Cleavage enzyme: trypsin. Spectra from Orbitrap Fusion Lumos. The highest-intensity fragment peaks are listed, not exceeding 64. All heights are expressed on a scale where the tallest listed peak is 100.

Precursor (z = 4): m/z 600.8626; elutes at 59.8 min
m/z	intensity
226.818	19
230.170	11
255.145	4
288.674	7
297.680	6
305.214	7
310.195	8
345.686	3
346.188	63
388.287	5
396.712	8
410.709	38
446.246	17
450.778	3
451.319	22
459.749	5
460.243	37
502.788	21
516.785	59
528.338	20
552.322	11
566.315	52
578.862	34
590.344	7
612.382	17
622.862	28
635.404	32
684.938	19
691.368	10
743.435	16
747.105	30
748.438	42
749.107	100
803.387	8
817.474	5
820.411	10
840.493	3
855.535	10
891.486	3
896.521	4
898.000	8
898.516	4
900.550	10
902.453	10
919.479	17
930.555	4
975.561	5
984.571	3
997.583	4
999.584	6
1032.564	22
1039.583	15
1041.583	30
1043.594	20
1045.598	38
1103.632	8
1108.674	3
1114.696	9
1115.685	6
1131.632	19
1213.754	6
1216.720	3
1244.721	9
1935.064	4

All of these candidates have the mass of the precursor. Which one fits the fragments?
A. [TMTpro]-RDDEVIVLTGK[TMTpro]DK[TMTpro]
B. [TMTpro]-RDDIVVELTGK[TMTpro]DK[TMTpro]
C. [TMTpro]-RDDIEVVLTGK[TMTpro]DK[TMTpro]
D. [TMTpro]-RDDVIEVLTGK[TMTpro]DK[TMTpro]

A - [TMTpro]-RDDEVIVLTGK[TMTpro]DK[TMTpro].

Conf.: 99%
Ions assigned:
b2++ 288.674
intact tag 305.214
b3++ 346.188
b4++ 410.709
y1 451.319
b5++ 460.243
b6++ 516.785
y4++ 528.338
b7++ 566.315
y5++ 578.862
b8++ 622.862
y6++ 635.404
y7++ 684.938
b3 691.368
b4-NH3 803.387
b4 820.411
y10++ 855.535
a5 891.486
b5-NH3 902.453
b5 919.479
b12++ 975.561
b6 1032.564
a7 1103.632
b7 1131.632
a8 1216.720
b8 1244.721